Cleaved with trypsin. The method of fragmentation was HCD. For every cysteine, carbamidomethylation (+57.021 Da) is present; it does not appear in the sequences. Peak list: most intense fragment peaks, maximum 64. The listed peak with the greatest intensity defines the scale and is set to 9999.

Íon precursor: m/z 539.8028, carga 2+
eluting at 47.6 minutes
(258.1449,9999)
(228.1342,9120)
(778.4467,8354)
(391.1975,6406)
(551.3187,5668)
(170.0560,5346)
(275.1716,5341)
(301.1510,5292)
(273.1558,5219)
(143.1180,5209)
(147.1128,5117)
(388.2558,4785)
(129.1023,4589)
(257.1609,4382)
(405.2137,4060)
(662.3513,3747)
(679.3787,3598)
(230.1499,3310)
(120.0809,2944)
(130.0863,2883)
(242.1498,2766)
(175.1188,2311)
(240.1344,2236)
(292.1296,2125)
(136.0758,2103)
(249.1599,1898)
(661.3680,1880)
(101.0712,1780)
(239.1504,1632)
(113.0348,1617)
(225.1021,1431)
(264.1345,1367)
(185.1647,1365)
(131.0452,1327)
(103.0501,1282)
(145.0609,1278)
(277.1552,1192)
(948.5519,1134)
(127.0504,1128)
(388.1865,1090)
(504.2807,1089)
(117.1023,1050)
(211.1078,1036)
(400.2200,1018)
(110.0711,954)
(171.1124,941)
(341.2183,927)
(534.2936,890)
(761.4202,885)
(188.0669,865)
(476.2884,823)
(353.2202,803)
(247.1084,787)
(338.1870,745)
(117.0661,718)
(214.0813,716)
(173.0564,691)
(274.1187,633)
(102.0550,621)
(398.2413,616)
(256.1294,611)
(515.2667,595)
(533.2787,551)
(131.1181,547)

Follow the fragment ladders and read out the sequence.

Precursor m/z = 539.8028, charge = 2+, neutral mass = 1077.591 Da.

y ions: C-terminus first, starting mass water plus a proton (19.018):
y1 147.1128: +128.0950 = K
y2 275.1716: +128.0588 = Q
y3 388.2558: +113.0842 = L/I
y4 551.3187: +163.0629 = Y
y5 679.3787: +128.0600 = Q
y6 778.4467: +99.0680 = V
y8 948.5519: +170.1052 = possibly A + V, or G + L/I
Last y -> MH+ (whole peptide): 130.05 = S with the terminal +43.01

b series, N-terminal end first, starting from the mass of a proton (1.007):
b1 131.0452: +130.0379 = S with the terminal +43.01
b2 188.0669: +57.0217 = G
b3 301.1510: +113.0841 = L/I
b4 400.2200: +99.0690 = V

Calculated mass 1077.582 Da; matched peptide (+43.01)-SGIVQYLQK. These steps cannot tell L from I.

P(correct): 0.99
Peak labels:
imm. Q	101.0712
a1	103.0501
y1-H2O	129.1023
y1-NH3	130.0863
b1	131.0452
imm. Y	136.0758
internal GI-CO	143.1180
y1	147.1128
b2-H2O	170.0560
internal GI	171.1124
b2	188.0669
internal VQ	228.1342
internal LQ	242.1498
internal YL-CO	249.1599
y2-H2O	257.1609
y2-NH3	258.1449
internal QY-CO	264.1345
a3	273.1558
y2	275.1716
internal YL	277.1552
internal QY	292.1296
b3	301.1510
internal IVQ	341.2183
y3	388.2558
internal VQY	391.1975
internal GIVQ	398.2413
b4	400.2200
internal QYL	405.2137
internal IVQY	504.2807
y4-NH3	534.2936
y4	551.3187
y5-NH3	662.3513
y5	679.3787
y6-NH3	761.4202
y6	778.4467
y8	948.5519